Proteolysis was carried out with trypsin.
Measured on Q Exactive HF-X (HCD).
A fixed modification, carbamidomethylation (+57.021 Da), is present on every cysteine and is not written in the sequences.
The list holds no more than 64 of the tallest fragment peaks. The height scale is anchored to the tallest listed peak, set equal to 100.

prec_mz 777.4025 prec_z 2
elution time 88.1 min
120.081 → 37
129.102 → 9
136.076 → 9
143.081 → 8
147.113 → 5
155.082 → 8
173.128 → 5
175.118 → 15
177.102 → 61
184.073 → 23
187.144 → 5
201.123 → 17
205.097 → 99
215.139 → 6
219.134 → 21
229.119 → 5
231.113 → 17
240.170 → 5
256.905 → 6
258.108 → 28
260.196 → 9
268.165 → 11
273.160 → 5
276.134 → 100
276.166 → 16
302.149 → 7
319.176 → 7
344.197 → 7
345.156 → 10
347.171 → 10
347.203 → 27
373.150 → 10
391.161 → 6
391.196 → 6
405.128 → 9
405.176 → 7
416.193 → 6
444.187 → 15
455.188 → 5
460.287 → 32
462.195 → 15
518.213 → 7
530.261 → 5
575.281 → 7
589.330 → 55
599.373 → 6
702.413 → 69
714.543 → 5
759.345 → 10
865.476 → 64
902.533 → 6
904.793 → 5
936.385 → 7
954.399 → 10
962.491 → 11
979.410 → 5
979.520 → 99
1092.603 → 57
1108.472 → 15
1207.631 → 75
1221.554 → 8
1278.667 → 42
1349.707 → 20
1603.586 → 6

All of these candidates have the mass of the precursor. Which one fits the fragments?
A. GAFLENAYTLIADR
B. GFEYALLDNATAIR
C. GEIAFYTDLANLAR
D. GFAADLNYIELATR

Chosen: D (GFAADLNYIELATR). Matching the b and y ions to the spectrum gives 3 for A, 4 for B, 1 for C and 17 for D.

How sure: high, 99%
Ions assigned: {"120.08": "imm. F", "136.08": "imm. Y", "143.08": "int AA", "175.12": "y1", "177.10": "a2", "201.12": "int DL-CO", "205.10": "b2", "229.12": "int DL", "258.11": "int AAD", "276.13": "b3", "276.17": "y2", "319.18": "a4", "347.17": "b4", "347.20": "y3", "391.20": "int LNY", "405.18": "int FAAD", "444.19": "b5-H2O", "460.29": "y4", "462.20": "b5", "575.28": "b6", "589.33": "y5", "702.41": "y6", "865.48": "y7", "962.49": "y8-NH3", "979.52": "y8", "1092.60": "y9", "1207.63": "y10", "1278.67": "y11", "1349.71": "y12"}